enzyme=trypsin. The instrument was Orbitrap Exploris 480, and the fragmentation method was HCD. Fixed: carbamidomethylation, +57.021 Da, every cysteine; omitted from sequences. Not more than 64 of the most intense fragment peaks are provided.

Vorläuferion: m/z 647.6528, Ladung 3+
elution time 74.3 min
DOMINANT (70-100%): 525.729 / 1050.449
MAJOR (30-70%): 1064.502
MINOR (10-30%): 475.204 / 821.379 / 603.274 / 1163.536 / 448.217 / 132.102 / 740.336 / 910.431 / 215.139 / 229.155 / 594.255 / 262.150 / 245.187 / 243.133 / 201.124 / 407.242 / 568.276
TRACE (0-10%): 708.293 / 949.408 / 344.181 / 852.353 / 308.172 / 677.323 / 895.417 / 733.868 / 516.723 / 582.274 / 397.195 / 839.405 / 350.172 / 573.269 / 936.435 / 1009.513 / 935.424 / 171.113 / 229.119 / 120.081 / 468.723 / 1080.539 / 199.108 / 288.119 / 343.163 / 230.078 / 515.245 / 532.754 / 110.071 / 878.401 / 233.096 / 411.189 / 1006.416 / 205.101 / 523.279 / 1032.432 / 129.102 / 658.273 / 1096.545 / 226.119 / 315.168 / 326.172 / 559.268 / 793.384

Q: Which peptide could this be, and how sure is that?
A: IETMLGDTAVAVHPEDSR [confident, 99%]

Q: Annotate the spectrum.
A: 821.379 (y7-H2O); 603.274 (y5); 740.336 (y6); 910.431 (y8); 215.139 (a2); 262.150 (y2); 243.133 (b2); 407.242 (int. VAVH); 344.181 (b3); 308.172 (int. AVH); 677.323 (y13²⁺); 733.868 (y14²⁺); 839.405 (y7); 1009.513 (y9); 1080.539 (y10); 288.119 (int. DTA); 110.071 (immonium H); 326.172 (b3-H2O)

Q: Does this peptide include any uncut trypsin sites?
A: No.

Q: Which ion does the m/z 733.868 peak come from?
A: m/z 733.868 corresponds to y14²⁺, i.e. the last 14 residues (LGDTAVAVHPEDSR), charge 2+.